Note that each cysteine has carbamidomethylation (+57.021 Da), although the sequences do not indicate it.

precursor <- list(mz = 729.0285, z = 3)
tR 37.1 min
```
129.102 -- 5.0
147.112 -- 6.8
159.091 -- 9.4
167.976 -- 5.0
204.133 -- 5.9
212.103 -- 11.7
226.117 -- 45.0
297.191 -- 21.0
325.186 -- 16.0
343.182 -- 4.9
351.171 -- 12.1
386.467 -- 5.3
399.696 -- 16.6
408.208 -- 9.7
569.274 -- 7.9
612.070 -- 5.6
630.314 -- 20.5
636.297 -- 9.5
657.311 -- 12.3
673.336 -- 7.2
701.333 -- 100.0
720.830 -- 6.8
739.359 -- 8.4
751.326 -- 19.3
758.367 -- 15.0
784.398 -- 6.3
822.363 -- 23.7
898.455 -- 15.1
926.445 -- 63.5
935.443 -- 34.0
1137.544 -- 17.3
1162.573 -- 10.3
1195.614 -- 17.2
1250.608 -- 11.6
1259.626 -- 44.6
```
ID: WRETQPQPGGILADDM(ox)GLGK - near certain, 99%
Elemental formula: C94H149N27O31S; Calculated monoisotopic mass: 2184.0634 Da; Mass error: +0.1 ppm; Matched intensity: 82%; Backbone bonds with an ion: 12 of 19; Protein match: Transcription termination factor 2 (CELE_F54E12.2, G5EEW5); Position in protein: 484-503; Species: Caenorhabditis elegans; Residues the ladder does not order: W1-R2, E3-Q5, D15-L18
What each peak is: 701.333: b5, 926.445: b7, 226.117: internal-QP, 1259.626: y13, 935.443: y9, 822.363: y8, 630.314: y13++, 751.326: y7, 1137.544: b10, 399.696: b6++, 325.186: internal-PGGI, 758.367: y8-CH4SO, 351.171: b5++, 212.103: internal-PGG, 1250.608: b11, 1162.573: y12, 636.297: y6, 159.091: imm. W, 569.274: b10++, 673.336: a5, 147.112: y1, 204.133: y2, 129.102: y1-H2O, 343.182: b2

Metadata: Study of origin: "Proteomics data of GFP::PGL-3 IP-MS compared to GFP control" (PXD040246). The sample was taken from Caenorhabditis elegans. Conditions of this sample: material: embryos; treatment: heat stress (26 °C); extract: GFP-Trap immunoprecipitation. The peptides result from digestion with trypsin. Mass spectrometer: Orbitrap Exploris 480. Fragmentation method: HCD.